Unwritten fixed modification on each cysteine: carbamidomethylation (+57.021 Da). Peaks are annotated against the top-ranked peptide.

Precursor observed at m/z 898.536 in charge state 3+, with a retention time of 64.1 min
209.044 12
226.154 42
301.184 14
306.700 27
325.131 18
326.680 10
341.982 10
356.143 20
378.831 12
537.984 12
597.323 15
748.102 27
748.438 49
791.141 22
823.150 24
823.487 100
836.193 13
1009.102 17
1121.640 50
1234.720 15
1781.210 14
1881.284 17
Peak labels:
306.700: y5 2+
356.143: int. PEE
597.323: int. PEELK
823.150: y22 3+
823.487: y15 2+
1121.640: y20 2+
Proposed peptide: IIPKPEELKPIAKPIDLADLRPAR (prob. 60%)

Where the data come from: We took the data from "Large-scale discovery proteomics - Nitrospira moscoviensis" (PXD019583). The sample was taken from Nitrospira moscoviensis. Sample details: run type: fraction series; strain: M-1; genome: NZ_CP011801.1; material: cells; medium: NOB mineral salts medium with nitrite; setting: membrane bioreactor, steady state; extract: soluble protein fraction, high pH reversed-phase fractionated; fraction: high pH fraction 7. Proteins were cut into peptides with trypsin. Data acquired on Q Exactive.